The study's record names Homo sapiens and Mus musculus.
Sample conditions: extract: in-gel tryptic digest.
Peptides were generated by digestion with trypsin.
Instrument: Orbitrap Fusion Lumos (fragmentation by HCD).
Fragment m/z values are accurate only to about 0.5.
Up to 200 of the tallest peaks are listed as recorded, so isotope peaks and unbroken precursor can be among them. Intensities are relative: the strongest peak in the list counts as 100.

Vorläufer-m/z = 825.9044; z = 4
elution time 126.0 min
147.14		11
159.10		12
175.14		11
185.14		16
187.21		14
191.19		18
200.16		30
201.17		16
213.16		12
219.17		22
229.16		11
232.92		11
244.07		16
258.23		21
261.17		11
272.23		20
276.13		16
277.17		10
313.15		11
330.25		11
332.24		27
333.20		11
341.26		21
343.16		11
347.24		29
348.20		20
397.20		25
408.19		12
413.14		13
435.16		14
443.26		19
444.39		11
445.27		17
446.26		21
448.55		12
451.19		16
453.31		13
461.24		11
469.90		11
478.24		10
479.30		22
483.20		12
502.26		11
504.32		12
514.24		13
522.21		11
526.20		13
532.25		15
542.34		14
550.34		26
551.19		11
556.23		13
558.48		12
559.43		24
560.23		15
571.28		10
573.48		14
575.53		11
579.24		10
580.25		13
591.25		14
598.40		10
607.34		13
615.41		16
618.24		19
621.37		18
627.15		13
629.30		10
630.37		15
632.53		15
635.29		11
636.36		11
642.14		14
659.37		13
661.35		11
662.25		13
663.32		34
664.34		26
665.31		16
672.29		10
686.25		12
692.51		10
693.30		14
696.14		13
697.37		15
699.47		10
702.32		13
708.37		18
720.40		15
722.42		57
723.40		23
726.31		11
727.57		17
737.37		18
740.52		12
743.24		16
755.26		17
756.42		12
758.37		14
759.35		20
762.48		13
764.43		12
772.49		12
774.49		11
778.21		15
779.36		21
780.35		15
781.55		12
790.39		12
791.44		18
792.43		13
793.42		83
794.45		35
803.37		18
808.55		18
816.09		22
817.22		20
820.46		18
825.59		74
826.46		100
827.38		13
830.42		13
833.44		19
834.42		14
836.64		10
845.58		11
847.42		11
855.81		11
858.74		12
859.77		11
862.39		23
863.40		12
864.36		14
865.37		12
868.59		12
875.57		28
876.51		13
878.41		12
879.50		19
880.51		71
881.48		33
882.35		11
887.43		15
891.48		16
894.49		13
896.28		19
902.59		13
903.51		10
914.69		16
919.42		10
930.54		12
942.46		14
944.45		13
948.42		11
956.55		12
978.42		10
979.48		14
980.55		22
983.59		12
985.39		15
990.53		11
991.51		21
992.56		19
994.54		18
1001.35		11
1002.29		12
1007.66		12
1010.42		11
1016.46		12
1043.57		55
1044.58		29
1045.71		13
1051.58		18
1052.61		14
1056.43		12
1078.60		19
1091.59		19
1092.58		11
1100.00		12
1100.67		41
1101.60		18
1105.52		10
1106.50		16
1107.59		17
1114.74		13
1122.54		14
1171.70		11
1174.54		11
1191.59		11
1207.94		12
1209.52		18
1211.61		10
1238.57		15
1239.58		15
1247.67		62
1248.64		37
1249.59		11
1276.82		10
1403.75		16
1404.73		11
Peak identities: {"147.14": "y1 +K", "276.13": "y2 +E", "347.24": "y3 +A", "446.26": "y4 +V", "559.43": "y5 +L", "722.42": "y6 +Y", "793.42": "y7 +A", "880.51": "y8 +S", "1043.57": "y9 +Y", "1247.67": "y11 +GF", "1403.75": "y13 +GV", "868.59": "y16^2 +GQF", "1191.59": "y22^2", "219.17": "b2 +AF", "479.30": "b4 +ME", "550.34": "b5 +A", "663.32": "b6 +L", "791.44": "b7 +Q", "862.39": "b8 +A", "919.42": "b9 +G", "990.53": "b10 +A", "1105.52": "b11 +D", "461.24": "b4-H2O", "532.25": "b5-H2O", "191.19": "a2", "551.19": "b5 isotope", "723.40": "y6 isotope", "794.45": "y7 isotope", "863.40": "b8 isotope", "881.48": "y8 isotope", "1044.58": "y9 isotope", "1248.64": "y11 isotope", "1404.73": "y13 isotope"}
Likeliest peptide: AFMEALQAGADISM[Oxidation]IGQFGVGFYSAYLVAEK 99%
Chemical formula: C151H226N34O45S2; Calculated mass: 3299.5883 Da; Mass error: +0.1 ppm; Intensity explained: 26%; Residues the ladder does not order: A1-F2, M3-E4, I12-I15, G16-F18, G19-V20, G21-F22